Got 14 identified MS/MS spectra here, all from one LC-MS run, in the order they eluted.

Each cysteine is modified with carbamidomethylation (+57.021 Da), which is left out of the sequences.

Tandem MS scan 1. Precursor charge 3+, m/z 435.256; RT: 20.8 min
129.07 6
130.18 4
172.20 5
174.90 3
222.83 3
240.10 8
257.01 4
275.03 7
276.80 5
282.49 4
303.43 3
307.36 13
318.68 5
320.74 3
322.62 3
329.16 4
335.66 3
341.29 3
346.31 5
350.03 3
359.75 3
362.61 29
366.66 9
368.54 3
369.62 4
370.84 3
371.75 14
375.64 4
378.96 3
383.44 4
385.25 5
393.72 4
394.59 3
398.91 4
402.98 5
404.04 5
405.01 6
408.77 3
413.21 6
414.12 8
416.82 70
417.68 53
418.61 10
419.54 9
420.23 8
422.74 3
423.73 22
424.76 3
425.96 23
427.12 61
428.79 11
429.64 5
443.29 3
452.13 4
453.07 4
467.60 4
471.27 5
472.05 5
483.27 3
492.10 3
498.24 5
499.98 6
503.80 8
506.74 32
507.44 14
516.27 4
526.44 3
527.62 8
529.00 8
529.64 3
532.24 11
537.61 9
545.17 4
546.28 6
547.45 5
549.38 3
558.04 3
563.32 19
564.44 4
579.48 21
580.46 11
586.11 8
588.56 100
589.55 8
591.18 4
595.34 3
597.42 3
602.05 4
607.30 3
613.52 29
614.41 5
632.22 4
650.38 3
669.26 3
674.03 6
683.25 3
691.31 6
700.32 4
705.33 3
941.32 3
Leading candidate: KYAAEQPLKGAK
ID confidence: almost certain
Other possibilities: none in contention
Interpreted peaks: y6++ 307.36; y10++ 506.74; y5 516.27; b5 563.32; b5 iso1 564.44; b11++ or y11-H2O++ 579.48; y11++ 588.56; y6 613.52; y6 iso1 614.41; b6 691.31

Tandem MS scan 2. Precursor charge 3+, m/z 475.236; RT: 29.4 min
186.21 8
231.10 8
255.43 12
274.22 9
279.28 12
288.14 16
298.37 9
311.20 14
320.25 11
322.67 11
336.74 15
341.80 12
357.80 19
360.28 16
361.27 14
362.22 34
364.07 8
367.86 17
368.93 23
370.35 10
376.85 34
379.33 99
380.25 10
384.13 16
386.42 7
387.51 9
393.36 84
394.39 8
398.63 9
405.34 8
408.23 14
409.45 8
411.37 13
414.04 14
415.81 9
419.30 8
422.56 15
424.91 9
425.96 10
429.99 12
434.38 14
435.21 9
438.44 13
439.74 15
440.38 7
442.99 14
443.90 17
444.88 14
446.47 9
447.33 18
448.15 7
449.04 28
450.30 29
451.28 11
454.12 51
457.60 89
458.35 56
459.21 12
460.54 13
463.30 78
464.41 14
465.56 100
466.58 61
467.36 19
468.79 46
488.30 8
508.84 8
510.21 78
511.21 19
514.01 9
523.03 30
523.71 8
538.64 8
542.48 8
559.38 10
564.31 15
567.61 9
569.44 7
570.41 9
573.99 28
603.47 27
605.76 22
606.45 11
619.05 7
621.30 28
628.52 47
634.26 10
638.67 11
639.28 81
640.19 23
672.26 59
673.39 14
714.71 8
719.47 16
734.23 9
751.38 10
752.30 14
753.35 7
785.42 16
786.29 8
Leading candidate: ASRDELLESEM[Oxidation]K
ID confidence: highly likely
Other possibilities: none in contention
Interpreted peaks: b6++ 336.74; y6++ 376.85; b7++ 393.36; b8++ 457.60; y4 510.21; y4 iso1 511.21; b5 559.38; y5 639.28; y5 iso1 640.19; b6 672.26; b6 iso1 673.39; y6 752.30; y6 iso1 753.35; b7 785.42; b7 iso1 786.29

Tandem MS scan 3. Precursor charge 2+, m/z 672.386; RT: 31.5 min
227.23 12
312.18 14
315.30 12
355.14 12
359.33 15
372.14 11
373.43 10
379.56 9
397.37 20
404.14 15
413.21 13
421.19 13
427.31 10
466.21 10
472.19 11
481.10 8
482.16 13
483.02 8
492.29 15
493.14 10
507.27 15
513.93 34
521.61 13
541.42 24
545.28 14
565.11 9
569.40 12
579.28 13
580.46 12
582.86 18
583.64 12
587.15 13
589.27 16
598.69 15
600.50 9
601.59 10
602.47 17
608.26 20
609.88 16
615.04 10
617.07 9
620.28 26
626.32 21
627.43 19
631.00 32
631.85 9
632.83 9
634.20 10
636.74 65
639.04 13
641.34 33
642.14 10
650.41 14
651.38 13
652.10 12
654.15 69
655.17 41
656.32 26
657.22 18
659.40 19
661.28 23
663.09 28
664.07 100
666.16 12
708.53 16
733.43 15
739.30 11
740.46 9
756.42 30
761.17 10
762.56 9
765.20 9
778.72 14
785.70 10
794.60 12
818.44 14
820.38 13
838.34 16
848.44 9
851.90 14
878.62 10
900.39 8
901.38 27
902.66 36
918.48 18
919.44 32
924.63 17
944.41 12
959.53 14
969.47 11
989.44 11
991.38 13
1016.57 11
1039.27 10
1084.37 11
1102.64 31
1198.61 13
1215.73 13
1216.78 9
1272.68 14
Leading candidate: KLLANAIQACNK
ID confidence: almost certain
Other possibilities: none in contention
Interpreted peaks: b3 355.14; y3 421.19; y4 492.29; y5 620.28; y6 733.43; y8 918.48; y9 989.44; y10 1102.64; y11 1215.73; y11 iso1 1216.78

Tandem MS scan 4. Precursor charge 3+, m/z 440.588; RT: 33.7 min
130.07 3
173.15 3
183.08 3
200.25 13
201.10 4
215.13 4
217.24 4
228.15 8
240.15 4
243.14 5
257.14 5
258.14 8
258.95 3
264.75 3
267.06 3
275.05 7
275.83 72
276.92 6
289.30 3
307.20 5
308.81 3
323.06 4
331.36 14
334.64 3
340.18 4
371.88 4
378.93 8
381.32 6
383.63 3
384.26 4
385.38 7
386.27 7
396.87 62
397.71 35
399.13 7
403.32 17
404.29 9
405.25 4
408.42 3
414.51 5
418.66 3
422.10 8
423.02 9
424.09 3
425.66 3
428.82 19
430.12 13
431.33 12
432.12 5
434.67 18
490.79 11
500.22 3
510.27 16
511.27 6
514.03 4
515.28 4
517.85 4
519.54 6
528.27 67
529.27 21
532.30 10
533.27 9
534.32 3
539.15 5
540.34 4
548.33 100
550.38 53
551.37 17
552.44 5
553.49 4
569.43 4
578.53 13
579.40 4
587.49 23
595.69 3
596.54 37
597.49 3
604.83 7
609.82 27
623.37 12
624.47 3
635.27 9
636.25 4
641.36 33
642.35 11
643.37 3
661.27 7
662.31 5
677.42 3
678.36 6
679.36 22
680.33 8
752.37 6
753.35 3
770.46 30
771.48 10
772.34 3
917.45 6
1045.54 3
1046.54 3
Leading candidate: ERLELEFKQK
ID confidence: almost certain
Other possibilities: none in contention
Interpreted peaks: y1-NH3 130.07; b3++ 200.25; y2-H2O 257.14; a2 or y2-NH3 258.14; y4++ 275.83; y5-H2O++ 331.36; y6++ 396.87; y3 403.32; precursor-H2O+++ 434.67; b4-H2O 510.27; y8++ 517.85; b4 528.27; b4 iso1 529.27; y4-H2O 532.30; y4 550.38; y4 iso1 551.37; b9-H2O++ 578.53; b9++ 587.49; b5-H2O 623.37; b5-H2O iso1 624.47; b5 641.36; b5 iso1 642.35; y5 679.36; y5 iso1 680.33; b6-H2O 752.37; b6-H2O iso1 753.35; b6 770.46; b6 iso1 771.48; b7 917.45; b8 1045.54

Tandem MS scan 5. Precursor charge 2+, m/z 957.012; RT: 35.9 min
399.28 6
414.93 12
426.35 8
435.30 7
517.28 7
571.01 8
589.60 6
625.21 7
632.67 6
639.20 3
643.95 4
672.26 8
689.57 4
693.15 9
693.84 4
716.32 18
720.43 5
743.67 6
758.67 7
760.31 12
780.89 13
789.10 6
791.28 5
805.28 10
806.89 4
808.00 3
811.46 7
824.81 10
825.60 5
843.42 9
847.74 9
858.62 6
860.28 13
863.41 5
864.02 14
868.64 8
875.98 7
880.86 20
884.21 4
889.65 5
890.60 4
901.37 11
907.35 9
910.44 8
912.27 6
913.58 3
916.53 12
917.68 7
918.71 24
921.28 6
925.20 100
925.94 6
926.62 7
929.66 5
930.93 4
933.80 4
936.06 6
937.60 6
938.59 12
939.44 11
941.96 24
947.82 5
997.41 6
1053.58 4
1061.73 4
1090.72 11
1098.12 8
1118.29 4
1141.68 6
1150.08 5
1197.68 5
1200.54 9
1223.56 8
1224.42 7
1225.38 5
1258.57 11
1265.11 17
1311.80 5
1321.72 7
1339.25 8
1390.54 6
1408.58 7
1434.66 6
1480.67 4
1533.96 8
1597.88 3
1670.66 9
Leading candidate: IIAETGAGM[Oxidation]HGVATATVAAR
ID confidence: highly likely
Other possibilities: none in contention
Interpreted peaks: y5 517.28; y7-NH3 672.26; y15++ 693.15; y8 760.31; b9 860.28; y10 916.53; y10 iso1 917.68; b10 997.41; y11 1053.58; y12 1200.54

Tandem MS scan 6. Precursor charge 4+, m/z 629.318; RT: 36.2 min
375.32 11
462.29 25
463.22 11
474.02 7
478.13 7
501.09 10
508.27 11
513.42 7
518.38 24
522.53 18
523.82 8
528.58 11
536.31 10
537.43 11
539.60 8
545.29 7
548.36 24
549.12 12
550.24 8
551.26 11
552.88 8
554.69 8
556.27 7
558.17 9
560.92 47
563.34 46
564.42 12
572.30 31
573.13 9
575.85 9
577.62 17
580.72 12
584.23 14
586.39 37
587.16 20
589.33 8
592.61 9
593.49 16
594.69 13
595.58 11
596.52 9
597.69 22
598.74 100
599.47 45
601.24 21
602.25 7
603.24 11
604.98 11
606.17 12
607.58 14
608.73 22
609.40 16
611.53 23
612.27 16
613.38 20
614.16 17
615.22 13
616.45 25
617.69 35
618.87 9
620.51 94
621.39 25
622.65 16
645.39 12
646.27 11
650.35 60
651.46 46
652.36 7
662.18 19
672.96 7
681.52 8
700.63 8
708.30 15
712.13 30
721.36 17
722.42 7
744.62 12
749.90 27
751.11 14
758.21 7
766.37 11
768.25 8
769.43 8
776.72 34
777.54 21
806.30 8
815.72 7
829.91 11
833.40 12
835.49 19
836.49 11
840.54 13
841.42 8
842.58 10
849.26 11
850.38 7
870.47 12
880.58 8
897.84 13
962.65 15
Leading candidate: AM[Oxidation]DRIFVLHADHEQNASTSTVR
ID confidence: almost certain
Other possibilities: none in contention
Interpreted peaks: y3 375.32; y4 462.29; y4 iso1 463.22; y5-H2O 545.29; b14+++ 560.92; y5 563.34; y5 iso1 564.42; b15+++ 598.74; b5 603.24; y6 650.35; y12++ 672.96; b12++ 712.13; y7 721.36; y7 iso1 722.42; b13++ or y14++ 776.72; y15++ 833.40; y8 835.49; y8 iso1 836.49; b14++ 840.54; b8 962.65

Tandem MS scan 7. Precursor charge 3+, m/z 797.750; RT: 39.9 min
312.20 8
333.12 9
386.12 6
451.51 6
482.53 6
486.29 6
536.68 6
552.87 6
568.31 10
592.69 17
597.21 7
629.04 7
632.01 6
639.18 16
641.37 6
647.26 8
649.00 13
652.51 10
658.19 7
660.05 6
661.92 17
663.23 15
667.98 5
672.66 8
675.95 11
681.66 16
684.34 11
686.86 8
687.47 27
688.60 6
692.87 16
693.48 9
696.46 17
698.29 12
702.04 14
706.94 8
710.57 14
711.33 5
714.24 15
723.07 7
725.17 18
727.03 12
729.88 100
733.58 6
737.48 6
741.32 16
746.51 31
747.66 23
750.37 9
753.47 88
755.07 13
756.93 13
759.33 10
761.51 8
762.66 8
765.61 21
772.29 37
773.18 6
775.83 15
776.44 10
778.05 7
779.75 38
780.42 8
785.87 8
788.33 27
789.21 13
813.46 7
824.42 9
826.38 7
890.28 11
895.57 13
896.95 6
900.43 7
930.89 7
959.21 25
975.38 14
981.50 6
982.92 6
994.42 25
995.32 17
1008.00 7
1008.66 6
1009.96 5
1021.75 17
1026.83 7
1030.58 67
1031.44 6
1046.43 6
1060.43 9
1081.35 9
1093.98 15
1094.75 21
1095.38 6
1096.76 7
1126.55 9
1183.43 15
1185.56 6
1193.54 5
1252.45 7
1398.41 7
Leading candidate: AKVTDKAVSYEEAVKPAEAAQAD
ID confidence: almost certain
Other possibilities: none in contention
Interpreted peaks: y3 333.12; y4-H2O 386.12; b12-H2O++ 652.51; b7-H2O 696.46; b7 714.24; b21+++ 729.88; y14++ or b14++ 746.51; b22+++ 753.47; y8 772.29; y8 iso1 773.18; b8 813.46; b18++ 959.21; y10-H2O 981.50; b19++ 994.42; b21++ 1093.98; y21++ 1096.76

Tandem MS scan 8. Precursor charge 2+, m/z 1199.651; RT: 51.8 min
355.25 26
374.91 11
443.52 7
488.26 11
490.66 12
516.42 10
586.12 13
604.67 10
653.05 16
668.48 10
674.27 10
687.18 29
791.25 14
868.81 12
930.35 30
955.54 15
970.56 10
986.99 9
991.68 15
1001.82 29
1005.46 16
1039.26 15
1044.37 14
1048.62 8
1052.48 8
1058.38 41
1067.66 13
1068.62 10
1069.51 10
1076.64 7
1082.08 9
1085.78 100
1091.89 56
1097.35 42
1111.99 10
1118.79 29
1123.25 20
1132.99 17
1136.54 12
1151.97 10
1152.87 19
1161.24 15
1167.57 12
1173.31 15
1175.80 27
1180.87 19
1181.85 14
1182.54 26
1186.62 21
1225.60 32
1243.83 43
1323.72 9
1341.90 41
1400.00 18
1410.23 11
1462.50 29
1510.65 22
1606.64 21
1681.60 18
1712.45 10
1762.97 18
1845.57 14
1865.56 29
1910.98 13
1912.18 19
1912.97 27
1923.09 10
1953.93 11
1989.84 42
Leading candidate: VVLNKENTTIIDGAGAQADIEAR
ID confidence: almost certain
Other possibilities: none in contention
Interpreted peaks: y3 374.91; y4 488.26; y5-NH3 586.12; y6 674.27; y9 930.35; y19++ 986.99; y11 1058.38; y12 1173.31; b11 1225.60; b12-NH3 1323.72; b19 1910.98

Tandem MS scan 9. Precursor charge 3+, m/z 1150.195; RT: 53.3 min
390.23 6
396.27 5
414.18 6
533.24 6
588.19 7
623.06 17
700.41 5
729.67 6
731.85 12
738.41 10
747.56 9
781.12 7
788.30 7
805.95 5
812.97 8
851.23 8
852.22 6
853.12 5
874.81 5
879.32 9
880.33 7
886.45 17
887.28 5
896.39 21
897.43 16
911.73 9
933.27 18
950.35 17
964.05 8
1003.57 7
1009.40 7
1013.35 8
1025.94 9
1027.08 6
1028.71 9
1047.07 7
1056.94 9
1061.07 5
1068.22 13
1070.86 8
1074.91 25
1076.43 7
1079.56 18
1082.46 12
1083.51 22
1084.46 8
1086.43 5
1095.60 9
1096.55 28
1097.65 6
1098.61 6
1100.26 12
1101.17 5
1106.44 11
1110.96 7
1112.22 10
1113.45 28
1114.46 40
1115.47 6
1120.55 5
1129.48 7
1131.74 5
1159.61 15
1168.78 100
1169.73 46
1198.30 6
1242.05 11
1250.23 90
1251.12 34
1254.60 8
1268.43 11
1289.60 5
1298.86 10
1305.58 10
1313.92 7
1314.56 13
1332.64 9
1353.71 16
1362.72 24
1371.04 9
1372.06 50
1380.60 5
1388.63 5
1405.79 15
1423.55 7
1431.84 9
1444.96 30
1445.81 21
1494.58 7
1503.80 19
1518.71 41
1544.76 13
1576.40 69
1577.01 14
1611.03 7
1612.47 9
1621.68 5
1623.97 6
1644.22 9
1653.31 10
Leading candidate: NLADFM[Oxidation]NQYPQTSTTVEGHTDSVGTDAYNQK
ID confidence: almost certain
Other possibilities: none in contention
Interpreted peaks: b4-H2O 396.27; b4 414.18; y5 623.06; y6 738.41; y8-NH3 879.32; y8 896.39; y17++ 911.73; b8-NH3 933.27; b8 950.35; y10 1082.46; b9 1113.45; y22-H2O++ 1159.61; y22++ 1168.78; y23++ 1250.23; y24++ 1314.56; y25++ 1371.04; y26++ 1444.96; y15 1621.68

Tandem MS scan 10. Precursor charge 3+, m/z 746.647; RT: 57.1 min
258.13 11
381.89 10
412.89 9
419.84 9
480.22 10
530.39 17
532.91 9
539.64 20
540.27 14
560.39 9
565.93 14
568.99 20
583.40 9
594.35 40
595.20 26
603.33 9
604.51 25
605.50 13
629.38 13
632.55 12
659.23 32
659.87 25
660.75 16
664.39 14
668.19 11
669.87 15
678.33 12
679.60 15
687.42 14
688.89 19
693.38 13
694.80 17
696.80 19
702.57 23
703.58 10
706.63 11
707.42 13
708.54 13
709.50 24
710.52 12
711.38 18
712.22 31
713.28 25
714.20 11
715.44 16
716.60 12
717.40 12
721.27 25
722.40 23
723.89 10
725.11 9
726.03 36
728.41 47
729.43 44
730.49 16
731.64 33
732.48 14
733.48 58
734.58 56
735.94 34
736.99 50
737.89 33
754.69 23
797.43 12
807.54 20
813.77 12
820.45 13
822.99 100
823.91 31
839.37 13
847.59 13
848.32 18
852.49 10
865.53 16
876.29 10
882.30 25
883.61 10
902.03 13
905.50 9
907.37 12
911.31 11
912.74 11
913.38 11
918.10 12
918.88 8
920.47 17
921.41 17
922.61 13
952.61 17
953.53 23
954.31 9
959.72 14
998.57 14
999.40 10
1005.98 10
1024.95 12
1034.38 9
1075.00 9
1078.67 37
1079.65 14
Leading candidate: GFEPYPETPGEEYM[Oxidation]SDSMR
ID confidence: highly likely
Other possibilities: none in contention
Interpreted peaks: b5 594.35; y11++ 659.23; b7 820.45; y14++ 822.99; y7 905.50; b8 921.41; y8 1034.38

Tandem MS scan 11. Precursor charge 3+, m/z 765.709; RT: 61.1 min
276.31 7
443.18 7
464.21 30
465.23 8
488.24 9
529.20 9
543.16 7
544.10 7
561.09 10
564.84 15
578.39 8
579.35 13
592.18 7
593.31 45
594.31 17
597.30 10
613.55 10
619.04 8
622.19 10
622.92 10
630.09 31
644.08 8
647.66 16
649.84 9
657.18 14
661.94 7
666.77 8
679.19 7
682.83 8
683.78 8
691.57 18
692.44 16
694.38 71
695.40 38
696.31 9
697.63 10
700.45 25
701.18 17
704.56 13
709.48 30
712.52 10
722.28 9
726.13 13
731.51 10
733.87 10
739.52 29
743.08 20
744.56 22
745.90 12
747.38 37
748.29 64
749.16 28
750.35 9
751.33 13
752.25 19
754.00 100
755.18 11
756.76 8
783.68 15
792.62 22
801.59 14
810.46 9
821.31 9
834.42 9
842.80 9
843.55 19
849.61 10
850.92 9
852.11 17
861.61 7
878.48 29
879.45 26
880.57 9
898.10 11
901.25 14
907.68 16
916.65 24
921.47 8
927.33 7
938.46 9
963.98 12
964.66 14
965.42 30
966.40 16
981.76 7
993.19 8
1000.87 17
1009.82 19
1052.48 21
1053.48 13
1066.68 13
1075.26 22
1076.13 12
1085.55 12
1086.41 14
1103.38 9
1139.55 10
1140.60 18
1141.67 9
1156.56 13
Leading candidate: FKTYGCGSAIASSSLATEWMK
ID confidence: almost certain
Other possibilities: none in contention
Interpreted peaks: b2 276.31; y3 464.21; y3 iso1 465.23; b10++ 543.16; y4 593.31; y4 iso1 594.31; b5 597.30; y5 694.38; y5 iso1 695.40; b14++ 709.48; y6-H2O 747.38; y6-NH3 748.29; y6-NH3 iso1 749.16; b16++ 801.59; b17++ 852.11; y7 878.48; b18++ 916.65; y8 965.42; y8 iso1 966.40; y9 1052.48; y9 iso1 1053.48; b10 1085.55; y10 1139.55; b11 1156.56

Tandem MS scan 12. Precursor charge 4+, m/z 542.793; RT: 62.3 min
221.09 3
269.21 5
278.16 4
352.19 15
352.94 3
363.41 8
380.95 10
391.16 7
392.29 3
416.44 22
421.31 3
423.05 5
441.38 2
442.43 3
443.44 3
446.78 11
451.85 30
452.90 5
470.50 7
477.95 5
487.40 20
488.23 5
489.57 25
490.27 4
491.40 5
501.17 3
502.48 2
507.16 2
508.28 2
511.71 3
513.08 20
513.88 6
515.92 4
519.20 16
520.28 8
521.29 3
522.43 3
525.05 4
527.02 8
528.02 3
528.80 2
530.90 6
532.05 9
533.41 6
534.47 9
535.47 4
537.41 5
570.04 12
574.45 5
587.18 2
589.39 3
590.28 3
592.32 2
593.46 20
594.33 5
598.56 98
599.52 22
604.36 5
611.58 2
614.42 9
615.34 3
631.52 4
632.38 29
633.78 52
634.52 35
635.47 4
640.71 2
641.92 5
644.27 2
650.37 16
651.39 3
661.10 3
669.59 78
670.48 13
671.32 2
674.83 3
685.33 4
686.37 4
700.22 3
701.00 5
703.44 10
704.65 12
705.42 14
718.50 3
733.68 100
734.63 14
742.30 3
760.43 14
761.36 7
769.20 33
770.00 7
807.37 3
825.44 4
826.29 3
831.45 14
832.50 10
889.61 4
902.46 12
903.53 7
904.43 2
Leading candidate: YGGLGALAGAAAGALIDHDNRGK
ID confidence: almost certain
Other possibilities: none in contention
Interpreted peaks: b2 221.09; b3 278.16; b4 391.16; b4 iso1 392.29; y13+++ 446.78; b11++ 451.85; b12++ 487.40; y15+++ 489.57; y16+++ 513.08; b6 519.20; y9++ 534.47; y10++ 570.04; y19+++ 593.46; y11++ 598.56; b7-H2O 614.42; b7-H2O iso1 615.34; b7 632.38; y12++ 633.78; y13++ 669.59; b8 703.44; y15++ 733.68; b9 760.43; b9 iso1 761.36; y16++ 769.20; b10 831.45; b10 iso1 832.50; b11 902.46; b11 iso1 903.53

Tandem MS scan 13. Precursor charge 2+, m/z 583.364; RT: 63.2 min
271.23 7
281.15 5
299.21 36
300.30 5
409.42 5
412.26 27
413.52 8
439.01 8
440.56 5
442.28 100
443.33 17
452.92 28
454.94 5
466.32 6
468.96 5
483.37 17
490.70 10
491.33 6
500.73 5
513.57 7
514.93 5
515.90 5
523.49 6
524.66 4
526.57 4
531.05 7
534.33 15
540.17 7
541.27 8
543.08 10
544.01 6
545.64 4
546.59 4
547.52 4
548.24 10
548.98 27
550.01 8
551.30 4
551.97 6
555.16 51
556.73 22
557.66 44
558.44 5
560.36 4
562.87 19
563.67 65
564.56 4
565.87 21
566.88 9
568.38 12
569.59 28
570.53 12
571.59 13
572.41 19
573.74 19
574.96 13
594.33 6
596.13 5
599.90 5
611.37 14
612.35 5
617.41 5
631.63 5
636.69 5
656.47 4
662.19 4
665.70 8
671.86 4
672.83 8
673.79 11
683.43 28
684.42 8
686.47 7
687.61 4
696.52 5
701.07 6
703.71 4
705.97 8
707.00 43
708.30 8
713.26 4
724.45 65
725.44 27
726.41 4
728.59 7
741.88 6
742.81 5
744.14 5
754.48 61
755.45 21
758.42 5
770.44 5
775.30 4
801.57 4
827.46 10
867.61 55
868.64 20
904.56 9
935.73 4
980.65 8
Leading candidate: NALLAQIPLGR
ID confidence: almost certain
Other possibilities: none in contention
Interpreted peaks: a3 271.23; b3-H2O 281.15; b3 299.21; b4 412.26; y4 442.28; y4 iso1 443.33; b5-NH3 466.32; b5 483.37; b6-NH3 594.33; b6 611.37; b6 iso1 612.35; y6 683.43; y6 iso1 684.42; b7 724.45; b7 iso1 725.44; y7 754.48; y7 iso1 755.45; y8 867.61; y8 iso1 868.64; y9 980.65

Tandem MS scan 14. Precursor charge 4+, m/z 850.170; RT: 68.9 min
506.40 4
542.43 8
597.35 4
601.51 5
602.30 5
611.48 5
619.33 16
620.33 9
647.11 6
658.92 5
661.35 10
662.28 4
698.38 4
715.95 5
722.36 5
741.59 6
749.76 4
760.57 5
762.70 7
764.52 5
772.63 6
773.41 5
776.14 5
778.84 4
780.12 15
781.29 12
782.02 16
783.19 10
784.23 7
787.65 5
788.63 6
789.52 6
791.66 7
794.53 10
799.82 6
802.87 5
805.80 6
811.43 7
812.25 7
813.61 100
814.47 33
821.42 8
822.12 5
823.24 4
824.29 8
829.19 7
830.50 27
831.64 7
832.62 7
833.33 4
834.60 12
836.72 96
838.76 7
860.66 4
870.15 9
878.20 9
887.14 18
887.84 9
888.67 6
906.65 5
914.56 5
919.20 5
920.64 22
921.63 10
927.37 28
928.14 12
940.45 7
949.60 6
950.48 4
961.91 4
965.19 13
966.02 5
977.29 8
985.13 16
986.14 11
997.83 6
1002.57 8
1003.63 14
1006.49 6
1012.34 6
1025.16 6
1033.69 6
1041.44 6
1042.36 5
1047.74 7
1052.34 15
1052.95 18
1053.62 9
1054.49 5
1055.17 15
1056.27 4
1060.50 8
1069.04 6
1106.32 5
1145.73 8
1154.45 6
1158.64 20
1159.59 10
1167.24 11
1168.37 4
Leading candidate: DKFDIPLKDDELETLPFYRPDENSPEM[Oxidation]K
ID confidence: almost certain
Other possibilities: none in contention
Interpreted peaks: b5 619.33; b5 iso1 620.33; b13++ 780.12; y13++ 813.61; b14-H2O++ 821.42; b14++ 830.50; y14++ 870.15; b15++ 887.14; y15++ 920.64; y8 or y24+++ 965.19; y16++ 985.13; y26+++ 1052.34

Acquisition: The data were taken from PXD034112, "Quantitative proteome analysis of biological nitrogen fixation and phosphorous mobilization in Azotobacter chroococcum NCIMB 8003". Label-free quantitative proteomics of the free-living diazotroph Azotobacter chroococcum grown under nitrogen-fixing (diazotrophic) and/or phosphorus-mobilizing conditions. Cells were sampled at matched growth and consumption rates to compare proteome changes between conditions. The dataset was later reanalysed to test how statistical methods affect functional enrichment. Experimental condition: organism: Azotobacter chroococcum; strain: NCIMB 8003; material: cells. The proteins underwent trypsin digestion. Spectra from Orbitrap Fusion, fragmentation method CID. MS2 resolution: low (0.5 m/z tolerance).